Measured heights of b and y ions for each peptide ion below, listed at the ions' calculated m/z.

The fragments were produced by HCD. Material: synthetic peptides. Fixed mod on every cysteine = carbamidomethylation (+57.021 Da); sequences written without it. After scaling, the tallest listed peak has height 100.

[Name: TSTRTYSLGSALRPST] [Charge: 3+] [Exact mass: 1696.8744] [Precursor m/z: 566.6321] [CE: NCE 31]
Product m/z   Abundance       label
    120.066        26.0        y(1)
    189.087         9.0        b(2)
    207.098         2.0        y(2)
    304.150        17.0        y(3)
    322.690         5.0      y(6)++
    355.677         2.0      b(6)++
    366.206         4.0      y(7)++
    394.717         1.0      y(8)++
    399.193         8.0      b(7)++
    446.236         4.0        b(4)
    455.735         4.0      b(8)++
    460.251        30.0        y(4)
    484.246         4.0      b(9)++
    527.762         2.0     b(10)++
    547.283         4.0        b(5)
    573.336        71.0        y(5)
    644.373        44.0        y(6)
    697.873        16.0     b(13)++
    704.881         2.0     y(13)++
    710.347        12.0        b(6)
    731.405        43.0        y(7)
    746.399         6.0     b(14)++
    755.405        15.0     y(14)++
    788.426       100.0        y(8)
    789.915        10.0     b(15)++
    797.379        57.0        b(7)
    798.921         9.0     y(15)++
    901.510         6.0        y(9)
    910.463        19.0        b(8)
    967.484        13.0        b(9)
    988.542         4.0       y(10)
   1054.516         3.0       b(10)
   1125.553         2.0       b(11)

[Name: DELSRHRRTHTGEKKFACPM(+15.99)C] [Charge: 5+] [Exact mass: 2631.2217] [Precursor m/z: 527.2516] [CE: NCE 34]
Product m/z   Abundance       label
    179.048       100.0        y(1)
    245.077         2.4        b(2)
    326.084         4.8        y(2)
    423.137         6.0        y(3)
    430.225         4.8    b(10)+++
    447.731         1.2      b(7)++
    525.781         2.4      b(8)++
    525.929        13.3    b(13)+++
    568.628        20.5    b(14)+++
    576.305         4.8      b(9)++
    601.294         3.6        b(5)
    611.326        10.8    b(15)+++
    660.349         2.4    b(16)+++
    684.028         4.8    b(17)+++
    852.438         1.2     b(14)++

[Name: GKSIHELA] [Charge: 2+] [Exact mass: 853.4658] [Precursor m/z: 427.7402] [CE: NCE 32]
Product m/z   Abundance       label
    186.124        61.0        b(2)
    203.139        37.0        y(2)
    262.153        56.0      b(5)++
    273.156        12.0        b(3)
    326.674       100.0      b(6)++
    383.216        24.0      b(7)++
    386.240         7.0        b(4)
    399.229         5.0      y(7)++
    469.241        60.0        y(4)
    523.299        71.0        b(5)
    582.325         5.0        y(5)
    652.341        69.0        b(6)
    669.357        40.0        y(6)
    765.425         6.0        b(7)

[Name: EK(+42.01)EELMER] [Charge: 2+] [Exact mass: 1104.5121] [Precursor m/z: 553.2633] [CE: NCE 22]
Product m/z   Abundance       label
    175.119        15.0        y(1)
    300.155        19.0        b(2)
    304.162        41.0        y(2)
    403.689         1.0      y(6)++
    429.198         4.0        b(3)
    435.202        74.0        y(3)
    488.742         9.0      y(7)++
    548.286        57.0        y(4)
    558.241         3.0        b(4)
    671.325         3.0        b(5)
    677.329        50.0        y(5)
    802.365         1.0        b(6)
    806.371       100.0        y(6)

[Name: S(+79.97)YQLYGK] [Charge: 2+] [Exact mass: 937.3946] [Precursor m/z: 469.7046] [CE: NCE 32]
Product m/z   Abundance       label
    147.113        39.0        y(1)
    204.134       100.0        y(2)
    367.198        95.0        y(3)
    386.205         3.0      y(6)++
    459.128         8.0        b(3)
    480.282        92.0        y(4)
    608.340        51.0        y(5)
    771.404        20.0        y(6)

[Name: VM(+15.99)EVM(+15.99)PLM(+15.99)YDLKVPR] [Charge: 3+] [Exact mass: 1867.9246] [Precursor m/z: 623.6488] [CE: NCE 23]
Product m/z   Abundance       label
    247.111        29.4        b(2)
    272.172         3.9        y(2)
    306.713         5.9      y(5)++
    371.240         3.9        y(3)
    376.154        23.5        b(3)
    445.758         2.0      y(7)++
    475.222        13.7        b(4)
    499.335         2.0        y(4)
    519.276         2.0      y(8)++
    612.419         2.0        y(5)
    622.258        11.8        b(5)
    697.862        47.1     y(11)++
    747.396        31.4     y(12)++
    811.918       100.0     y(13)++
    885.435        11.8     y(14)++
    890.509         3.9        y(7)
   1037.545         3.9        y(8)
   1247.682         3.9       y(10)

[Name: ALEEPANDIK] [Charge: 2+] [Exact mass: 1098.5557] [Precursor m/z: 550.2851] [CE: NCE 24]
Product m/z   Abundance       label
    147.113         3.0        y(1)
    185.128        58.0        b(2)
    260.197         7.0        y(2)
    314.171        23.0        b(3)
    329.182        26.0      y(6)++
    375.224         3.0        y(3)
    443.214        22.0        b(4)
    458.225        13.0      y(8)++
    489.267         3.0        y(4)
    514.767        10.0      y(9)++
    560.304         3.0        y(5)
    657.357       100.0        y(6)
    786.399        36.0        y(7)
    840.373         2.0        b(8)
    915.442        74.0        y(8)
    953.457         2.0        b(9)

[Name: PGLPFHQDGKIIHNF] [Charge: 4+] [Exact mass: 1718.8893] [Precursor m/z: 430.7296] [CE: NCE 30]
Product m/z   Abundance       label
    155.081       100.0        b(2)
    166.086        93.0        y(1)
    268.166        62.0        b(3)
    280.129        26.0        y(2)
    322.182         6.0      y(5)++
    325.176        13.0      b(6)++
    365.218        22.0        b(4)
    389.206         9.0      b(7)++
    397.549         4.0    b(11)+++
    414.740        20.0      y(7)++
    417.188        43.0        y(3)
    435.243         5.0    b(12)+++
    446.719        39.0      b(8)++
    480.930        30.0    b(13)+++
    484.918        26.0    y(12)+++
    512.287        26.0        b(5)
    518.944         6.0    b(14)+++
    530.272        34.0        y(4)
    536.283         9.0      y(9)++
    539.277        18.0     b(10)++
    595.819        12.0     b(11)++
    604.812        29.0     y(10)++
    643.356        20.0        y(5)
    649.346        12.0        b(6)
    678.346        11.0     y(11)++
    720.891         5.0     b(13)++
    726.873        22.0     y(12)++
    943.500         4.0        y(8)

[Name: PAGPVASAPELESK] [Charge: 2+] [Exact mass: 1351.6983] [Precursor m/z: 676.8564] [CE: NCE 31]
Product m/z   Abundance       label
    169.097        63.0        b(2)
    226.119        84.0        b(3)
    363.187        42.0        y(3)
    422.240        61.0        b(5)
    476.271        20.0        y(4)
    493.277        51.0        b(6)
    564.301        40.0     y(11)++
    592.812        28.0     y(12)++
    651.346        43.0        b(8)
    702.367        97.0        y(6)
    773.404        32.0        y(7)
    860.436        89.0        y(8)
    877.441        31.0       b(10)
    931.473       100.0        y(9)
    990.525        20.0       b(11)
   1030.542        32.0       y(10)
   1127.594        44.0       y(11)
   1184.616        74.0       y(12)
   1255.653        39.0       y(13)